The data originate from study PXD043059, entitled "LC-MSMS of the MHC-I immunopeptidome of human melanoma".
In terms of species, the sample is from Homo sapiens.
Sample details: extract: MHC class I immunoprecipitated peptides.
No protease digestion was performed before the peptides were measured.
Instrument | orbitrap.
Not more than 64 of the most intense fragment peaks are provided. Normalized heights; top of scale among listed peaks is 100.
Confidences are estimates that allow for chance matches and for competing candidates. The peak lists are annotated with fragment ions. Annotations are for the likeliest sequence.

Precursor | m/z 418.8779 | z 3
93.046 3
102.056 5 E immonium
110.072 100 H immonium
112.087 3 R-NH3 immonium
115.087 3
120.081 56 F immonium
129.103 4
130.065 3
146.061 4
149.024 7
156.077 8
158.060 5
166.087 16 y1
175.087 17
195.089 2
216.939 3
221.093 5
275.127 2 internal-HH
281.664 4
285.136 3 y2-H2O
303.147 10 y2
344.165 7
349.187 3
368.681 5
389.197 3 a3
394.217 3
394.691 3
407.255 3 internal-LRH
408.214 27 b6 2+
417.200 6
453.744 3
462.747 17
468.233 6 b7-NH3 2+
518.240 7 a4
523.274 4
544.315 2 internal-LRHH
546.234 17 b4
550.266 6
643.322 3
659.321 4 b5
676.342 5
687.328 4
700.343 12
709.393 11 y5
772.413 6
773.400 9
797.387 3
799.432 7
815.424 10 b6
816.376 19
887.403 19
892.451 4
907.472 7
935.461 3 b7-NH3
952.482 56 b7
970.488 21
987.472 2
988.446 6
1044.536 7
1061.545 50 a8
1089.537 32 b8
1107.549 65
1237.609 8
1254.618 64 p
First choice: RMEELRHHF
Posterior probability: 99%
Chemical formula: C54H83N19O14S
Calculated mass: 1253.6088 Da
Matched intensity: 60%
Bonds covered: 5 of 8
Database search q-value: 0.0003
Source protein: Serine/threonine-protein kinase N2 (PKN2, Q16513)
Position in protein: 218-226
Observed mass: 1253.612 Da
Stretches of unproven order: R1-E4